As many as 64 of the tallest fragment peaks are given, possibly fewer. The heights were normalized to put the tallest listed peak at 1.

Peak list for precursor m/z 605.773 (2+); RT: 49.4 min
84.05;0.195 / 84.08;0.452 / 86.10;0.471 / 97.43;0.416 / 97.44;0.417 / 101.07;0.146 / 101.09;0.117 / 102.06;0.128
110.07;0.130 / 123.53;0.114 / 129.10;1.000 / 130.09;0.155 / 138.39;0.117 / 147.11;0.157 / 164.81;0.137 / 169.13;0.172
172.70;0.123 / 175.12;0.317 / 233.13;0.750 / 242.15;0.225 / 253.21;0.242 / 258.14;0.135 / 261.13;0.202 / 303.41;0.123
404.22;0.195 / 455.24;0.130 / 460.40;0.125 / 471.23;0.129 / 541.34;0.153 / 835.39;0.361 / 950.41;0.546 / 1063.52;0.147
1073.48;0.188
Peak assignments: 175.12 = y1; 404.22 = y3; 835.39 = y7; 950.41 = y8; 1063.52 = y9; 261.13 = b2; 233.13 = a2; 84.05 = Imm-Q-NH3; 86.10 = Imm-L/I; 101.07 = Imm-Q
ID: M[Oxidation]LDSTQDQTR
Confidence in the match: firm, 99%
Calculated mass: 1209.5296 Da | Explained intensity: 40% | Bonds covered: 5 of 9 | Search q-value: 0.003 | Protein match: RING finger protein 17 (Rnf17, Q99MV7) | Measured neutral mass: 1209.531 Da | Residues whose order the peaks leave open: S4-D7, Q8-T9

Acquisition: Origin (species): Mus musculus. Peptides were produced with trypsin as the protease. The instrument was Q Exactive Plus, and the fragmentation method was HCD.